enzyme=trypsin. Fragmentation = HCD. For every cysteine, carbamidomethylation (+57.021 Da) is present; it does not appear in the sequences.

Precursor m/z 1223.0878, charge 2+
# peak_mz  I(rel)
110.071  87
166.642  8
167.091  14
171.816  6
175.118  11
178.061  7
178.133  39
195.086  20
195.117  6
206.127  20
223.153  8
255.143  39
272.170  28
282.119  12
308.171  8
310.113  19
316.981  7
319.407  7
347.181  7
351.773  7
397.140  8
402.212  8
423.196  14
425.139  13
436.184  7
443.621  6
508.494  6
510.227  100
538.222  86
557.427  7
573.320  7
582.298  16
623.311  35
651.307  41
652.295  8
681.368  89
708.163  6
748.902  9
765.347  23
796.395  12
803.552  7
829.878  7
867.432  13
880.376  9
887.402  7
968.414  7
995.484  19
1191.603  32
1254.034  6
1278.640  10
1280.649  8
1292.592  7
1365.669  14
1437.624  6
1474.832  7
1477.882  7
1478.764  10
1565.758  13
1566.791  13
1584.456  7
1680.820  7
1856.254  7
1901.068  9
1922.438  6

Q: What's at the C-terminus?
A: Arginine, i.e. R.

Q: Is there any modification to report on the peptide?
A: Yes, it is modified: deamidation on N8.

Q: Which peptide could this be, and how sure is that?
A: LDDGHLNN(+0.98)SLSSPVQADVYFPR - 0.98

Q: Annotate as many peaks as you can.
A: imm H (110.071), internal GH-CO (167.091), y1 (175.118), internal GH (195.086), y2-NH3 (255.143), y2 (272.170), internal GHL (308.171), internal DGH (310.113), y3-NH3 (402.212), internal DGHL (423.196), internal DDGH (425.139), a5 (510.227), b5 (538.222), y4 (582.298), a6 (623.311), b6 (651.307), y5 (681.368), b7 (765.347), y6 (796.395), y7 (867.432), b8 (880.376), y8 (995.484), y10 (1191.603), y11 (1278.640), y12 (1365.669), y13 (1478.764), y15 (1680.820)

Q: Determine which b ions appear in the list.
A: b5, b6, b7 and b8.